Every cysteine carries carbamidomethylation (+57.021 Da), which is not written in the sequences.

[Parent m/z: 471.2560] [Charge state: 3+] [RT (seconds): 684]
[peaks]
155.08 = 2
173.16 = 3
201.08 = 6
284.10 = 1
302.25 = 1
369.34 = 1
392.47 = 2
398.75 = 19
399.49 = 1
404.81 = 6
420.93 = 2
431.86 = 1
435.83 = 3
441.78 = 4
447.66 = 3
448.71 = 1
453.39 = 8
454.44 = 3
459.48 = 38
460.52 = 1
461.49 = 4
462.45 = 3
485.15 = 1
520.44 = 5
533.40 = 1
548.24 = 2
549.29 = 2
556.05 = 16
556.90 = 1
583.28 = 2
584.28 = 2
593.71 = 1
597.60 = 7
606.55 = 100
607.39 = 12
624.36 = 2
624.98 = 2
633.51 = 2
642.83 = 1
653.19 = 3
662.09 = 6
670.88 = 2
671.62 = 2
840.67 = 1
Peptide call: AETAAKGSIEHGLK 99%
Matched intensity: 57% | Bond coverage: 6 of 13 | Protein match: Small ribosomal subunit protein uS11 (rpsK, P04969) | Taxon: Bacillus subtilis | Precursor neutral mass: 1410.746 Da | Termini: one end was not made by the enzyme | Residues whose order the peaks leave open: A5-G7, S8-H11, G12-K14
Peak labels: y7^2 = 392.47 | y10^2 +AKG = 520.44 | y11^2 +A = 556.05 | y12^2 +T = 606.55 | y12^3 = 404.81 | y13^2 +E = 670.88 | y13^3 = 447.66 | b2 +AE = 201.08 | b11^2 = 548.24 | y12-H2O^3 = 398.75 | a2 = 173.16

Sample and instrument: Sample: Bacillus subtilis subsp. subtilis str. 168. It compares small protein enrichment on small-pore solid phase material, alternative proteases to trypsin (Lys-C, Arg-C, chymotrypsin) and a proteogenomic search database, and applies the protocol to cells grown under 14 conditions. Conditions of this sample: strain: 168 trp+; material: cells (intracellular proteins); extract: Arg-C digest; method: LTQ Orbitrap Elite, CID. Proteins were proteolysed with trypsin. The method of fragmentation was CID. Expect fragment mass errors of up to 0.5 m/z.